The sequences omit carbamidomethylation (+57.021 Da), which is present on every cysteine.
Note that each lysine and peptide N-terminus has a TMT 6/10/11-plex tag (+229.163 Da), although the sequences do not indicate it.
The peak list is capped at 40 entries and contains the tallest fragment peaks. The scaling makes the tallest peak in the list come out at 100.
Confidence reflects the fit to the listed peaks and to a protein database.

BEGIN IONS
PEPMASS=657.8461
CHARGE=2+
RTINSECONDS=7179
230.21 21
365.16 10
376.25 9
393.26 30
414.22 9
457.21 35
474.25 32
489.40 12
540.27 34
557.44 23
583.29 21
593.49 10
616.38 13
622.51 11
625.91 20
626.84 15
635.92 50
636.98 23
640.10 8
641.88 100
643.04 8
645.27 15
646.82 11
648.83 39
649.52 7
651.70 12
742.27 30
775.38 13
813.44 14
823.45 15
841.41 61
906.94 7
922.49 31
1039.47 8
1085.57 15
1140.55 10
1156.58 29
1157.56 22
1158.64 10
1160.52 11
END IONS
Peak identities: a1 = 365.16 | b1 = 393.26 | y4-NH3 = 457.21 | y4 = 474.25 | b2 = 540.27 | precursor-H2O²⁺ = 648.83 | b4 = 742.27 | y7 = 775.38 | a5 = 813.44 | b5-H2O = 823.45 | b5 = 841.41 | y8 = 922.49 | b7 = 1039.47 | b8 = 1140.55
Peptide: YFDSVPTTR
P(correct): 0.99
Other possibilities: none close
Modifications: only the fixed ones | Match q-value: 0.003 | Cleavage: one end was not made by the enzyme | Residues whose order the peaks leave open: D3-S4, P6-T7

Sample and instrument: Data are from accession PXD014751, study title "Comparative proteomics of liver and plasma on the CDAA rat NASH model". The sample derives from Rattus norvegicus. The sample: strain: Han Wistar (RjHan:WI); time: 12 weeks on diet; diet: CDAA and CSAA animals mixed in one TMT plex. Digestion protease: trypsin. Measured on Orbitrap Fusion Lumos (CID). Fragments were measured at unit resolution, so match them within 0.5 m/z.